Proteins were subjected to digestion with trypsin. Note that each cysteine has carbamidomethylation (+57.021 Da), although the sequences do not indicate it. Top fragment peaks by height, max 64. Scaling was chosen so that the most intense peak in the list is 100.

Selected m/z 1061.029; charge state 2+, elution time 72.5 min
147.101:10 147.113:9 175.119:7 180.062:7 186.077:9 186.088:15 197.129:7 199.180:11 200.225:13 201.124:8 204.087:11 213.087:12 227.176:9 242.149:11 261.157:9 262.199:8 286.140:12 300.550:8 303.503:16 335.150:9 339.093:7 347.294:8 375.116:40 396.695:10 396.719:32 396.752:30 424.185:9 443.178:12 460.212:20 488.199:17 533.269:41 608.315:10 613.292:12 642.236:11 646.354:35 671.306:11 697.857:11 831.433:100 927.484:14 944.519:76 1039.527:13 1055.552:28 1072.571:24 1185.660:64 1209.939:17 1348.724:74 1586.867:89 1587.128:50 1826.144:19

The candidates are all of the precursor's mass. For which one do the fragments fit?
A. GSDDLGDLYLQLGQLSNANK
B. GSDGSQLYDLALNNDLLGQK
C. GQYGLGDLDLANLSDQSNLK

Option A, GSDDLGDLYLQLGQLSNANK. The number of matched b and y ions is 11 for A, 1 for B and 2 for C.

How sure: 99%
Annotated peaks: 147.113 (y(1)), 186.088 (int. GQ), 201.124 (int. LS), 242.149 (int. LQ), 261.157 (y(2)), 286.140 (int. DLG), 375.116 (b(4)), 488.199 (b(5)), 533.269 (y(5)), 642.236 (b(7)-H2O), 646.354 (y(6)), 831.433 (y(8)), 927.484 (y(9)-NH3), 944.519 (y(9)), 1055.552 (y(10)-NH3), 1072.571 (y(10)), 1185.660 (y(11)), 1348.724 (y(12))